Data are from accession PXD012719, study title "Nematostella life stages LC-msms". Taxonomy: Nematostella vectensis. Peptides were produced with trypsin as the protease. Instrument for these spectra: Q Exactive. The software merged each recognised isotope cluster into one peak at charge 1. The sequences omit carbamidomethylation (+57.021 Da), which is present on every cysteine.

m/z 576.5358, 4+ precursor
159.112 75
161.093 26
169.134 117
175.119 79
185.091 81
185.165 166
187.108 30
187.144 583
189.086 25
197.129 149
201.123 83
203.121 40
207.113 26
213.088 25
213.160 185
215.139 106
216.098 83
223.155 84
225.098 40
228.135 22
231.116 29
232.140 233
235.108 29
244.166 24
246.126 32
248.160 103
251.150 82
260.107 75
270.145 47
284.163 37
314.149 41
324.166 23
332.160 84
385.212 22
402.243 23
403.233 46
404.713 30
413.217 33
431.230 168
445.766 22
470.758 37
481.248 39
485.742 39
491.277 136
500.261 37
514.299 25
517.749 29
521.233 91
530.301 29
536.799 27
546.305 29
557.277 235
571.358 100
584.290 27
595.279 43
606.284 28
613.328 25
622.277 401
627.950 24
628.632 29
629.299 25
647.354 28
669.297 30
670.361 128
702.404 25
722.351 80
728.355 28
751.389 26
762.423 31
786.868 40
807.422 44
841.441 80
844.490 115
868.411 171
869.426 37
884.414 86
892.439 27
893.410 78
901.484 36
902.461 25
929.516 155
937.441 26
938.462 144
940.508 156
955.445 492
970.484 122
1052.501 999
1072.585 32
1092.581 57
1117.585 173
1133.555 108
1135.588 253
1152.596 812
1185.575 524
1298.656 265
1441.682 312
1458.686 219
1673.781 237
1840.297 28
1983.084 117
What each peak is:
  175.119 y1
  187.144 a2
  197.129 b2-H2O
  215.139 b2
  324.166 y8+++
  385.212 b4-H2O
  485.742 y8++
  500.261 y4
  557.277 y5
  584.290 y10-H2O++
  670.361 y6
  786.868 y13++
  807.422 y7
  970.484 y8
  1185.575 y10
  1298.656 y11
  1458.686 y12
  1673.781 y14
Call: TLTSVQTNCISQYHIGHTSR - confident
Modified residues: only the fixed ones
Chemical formula: C96H155N31O33S
Theoretical neutral mass: 2302.1124 Da
Intensity explained: 26%
Cleavages seen: 12 of 19
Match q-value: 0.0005
Protein match: Protoporphyrinogen oxidase (NEMVEDRAFT_v1g207217, A7S5R2)
Protein's organism: Nematostella vectensis
Order not fixed by the main ion series: T1-L2, T3-Q6, S11-Q12, H17-S19